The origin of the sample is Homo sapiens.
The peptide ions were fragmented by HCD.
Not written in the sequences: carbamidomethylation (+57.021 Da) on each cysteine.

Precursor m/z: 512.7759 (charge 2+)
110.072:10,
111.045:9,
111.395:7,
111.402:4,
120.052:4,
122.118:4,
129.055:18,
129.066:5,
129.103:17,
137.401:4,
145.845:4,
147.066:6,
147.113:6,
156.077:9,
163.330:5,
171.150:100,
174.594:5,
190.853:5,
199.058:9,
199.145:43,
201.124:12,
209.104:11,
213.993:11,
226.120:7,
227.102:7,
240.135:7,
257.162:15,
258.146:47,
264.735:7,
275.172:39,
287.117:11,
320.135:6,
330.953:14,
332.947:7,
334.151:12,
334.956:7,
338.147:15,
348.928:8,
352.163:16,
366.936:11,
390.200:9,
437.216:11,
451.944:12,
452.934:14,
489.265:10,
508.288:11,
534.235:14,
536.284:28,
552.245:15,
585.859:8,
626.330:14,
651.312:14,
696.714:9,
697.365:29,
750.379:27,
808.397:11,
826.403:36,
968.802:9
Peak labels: 110.072 -> immonium H, 129.103 -> y1-18, 147.113 -> y1, 171.150 -> a2, 199.145 -> b2, 209.104 -> internal AH, 257.162 -> y2-18, 258.146 -> y2-17, 275.172 -> y2, 320.135 -> internal EAH-18, 338.147 -> internal EAH, 352.163 -> internal HVD, 390.200 -> y3, 437.216 -> internal VEAH, 489.265 -> y4, 508.288 -> a5, 536.284 -> b5, 626.330 -> y5, 697.365 -> y6, 750.379 -> b7, 808.397 -> y7-18, 826.403 -> y7
Top candidate: VVEAHVDQK (firm, 99%)
Formula: C44H73N13O15
Calculated mass: 1023.5349 Da
Intensity explained: 62%
Backbone bonds with an ion: 7 of 8